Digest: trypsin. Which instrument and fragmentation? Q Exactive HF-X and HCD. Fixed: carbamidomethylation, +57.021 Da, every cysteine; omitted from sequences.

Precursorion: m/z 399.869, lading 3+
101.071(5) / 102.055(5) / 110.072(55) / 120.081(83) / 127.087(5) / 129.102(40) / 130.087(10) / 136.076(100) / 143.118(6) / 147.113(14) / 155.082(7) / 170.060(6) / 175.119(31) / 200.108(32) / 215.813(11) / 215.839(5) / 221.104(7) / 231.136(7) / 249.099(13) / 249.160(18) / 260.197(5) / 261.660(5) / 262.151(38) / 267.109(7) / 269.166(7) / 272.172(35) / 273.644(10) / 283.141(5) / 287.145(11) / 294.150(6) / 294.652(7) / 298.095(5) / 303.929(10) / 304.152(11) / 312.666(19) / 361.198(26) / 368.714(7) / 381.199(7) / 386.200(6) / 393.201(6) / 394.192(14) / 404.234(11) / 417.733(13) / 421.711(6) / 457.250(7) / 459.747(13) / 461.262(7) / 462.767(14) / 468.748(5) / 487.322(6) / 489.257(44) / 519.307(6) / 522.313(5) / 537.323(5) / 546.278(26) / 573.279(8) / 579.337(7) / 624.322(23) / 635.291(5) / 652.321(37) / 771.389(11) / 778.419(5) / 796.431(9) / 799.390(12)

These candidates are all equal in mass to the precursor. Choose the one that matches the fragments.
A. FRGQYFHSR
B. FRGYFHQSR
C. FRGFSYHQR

A
b and y ion matches: 9 for A, 3 for B and 2 for C.

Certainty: 99%
Peak labels: [(136.08, "imm. Y"), (120.08, "imm. F"), (110.07, "imm. H"), (489.26, "b(4)"), (262.15, "y(2)"), (652.32, "b(5)"), (200.11, "y(3) 2+"), (175.12, "y(1)"), (361.20, "b(3)"), (546.28, "y(4)"), (624.32, "a(5)"), (394.19, "p-NH3 3+"), (799.39, "b(6)"), (771.39, "a(6)"), (273.64, "y(4) 2+"), (381.20, "y(3)-H2O"), (461.26, "a(4)"), (635.29, "b(5)-NH3"), (101.07, "imm. Q")]